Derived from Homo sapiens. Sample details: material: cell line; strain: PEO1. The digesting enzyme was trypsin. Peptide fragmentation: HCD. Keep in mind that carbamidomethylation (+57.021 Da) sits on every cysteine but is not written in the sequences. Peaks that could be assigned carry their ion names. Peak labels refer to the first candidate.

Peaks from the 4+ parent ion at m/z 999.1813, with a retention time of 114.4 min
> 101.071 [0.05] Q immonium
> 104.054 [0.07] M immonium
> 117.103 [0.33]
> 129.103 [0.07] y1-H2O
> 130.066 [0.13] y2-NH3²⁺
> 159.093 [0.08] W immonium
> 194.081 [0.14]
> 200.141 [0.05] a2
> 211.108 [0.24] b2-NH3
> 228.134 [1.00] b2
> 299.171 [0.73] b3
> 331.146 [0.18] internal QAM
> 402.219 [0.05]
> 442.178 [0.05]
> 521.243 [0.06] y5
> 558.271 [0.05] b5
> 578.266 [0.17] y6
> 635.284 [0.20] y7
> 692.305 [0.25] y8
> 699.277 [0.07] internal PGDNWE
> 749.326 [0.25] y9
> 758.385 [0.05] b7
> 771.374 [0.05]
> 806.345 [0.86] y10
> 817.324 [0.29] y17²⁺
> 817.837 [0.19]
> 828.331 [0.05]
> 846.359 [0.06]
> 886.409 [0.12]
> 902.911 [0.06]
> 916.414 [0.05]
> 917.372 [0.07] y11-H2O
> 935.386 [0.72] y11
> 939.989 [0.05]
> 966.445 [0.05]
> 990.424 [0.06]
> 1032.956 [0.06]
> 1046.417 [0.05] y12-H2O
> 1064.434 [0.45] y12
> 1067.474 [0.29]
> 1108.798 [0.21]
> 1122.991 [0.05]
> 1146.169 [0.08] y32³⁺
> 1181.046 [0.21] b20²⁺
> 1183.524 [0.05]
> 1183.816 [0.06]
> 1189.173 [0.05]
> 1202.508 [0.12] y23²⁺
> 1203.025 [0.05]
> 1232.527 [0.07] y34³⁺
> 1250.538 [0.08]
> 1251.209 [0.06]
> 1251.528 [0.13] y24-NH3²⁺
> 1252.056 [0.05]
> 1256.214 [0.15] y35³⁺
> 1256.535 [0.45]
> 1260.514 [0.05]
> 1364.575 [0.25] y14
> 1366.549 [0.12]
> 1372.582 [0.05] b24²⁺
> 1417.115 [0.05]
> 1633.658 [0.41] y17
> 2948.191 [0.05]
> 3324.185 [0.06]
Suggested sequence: VQAMQISSEKEEDDNEKRQDPGDNWEEGGGGGGGMEK [high]
Modifications: none
Formula: C160H249N49O67S2
Monoisotopic mass: 3992.7025 Da
Source protein: Protein CDV3 homolog (CDV3, Q9UKY7)
Taxon: Homo sapiens
Neutral mass: 3992.696 Da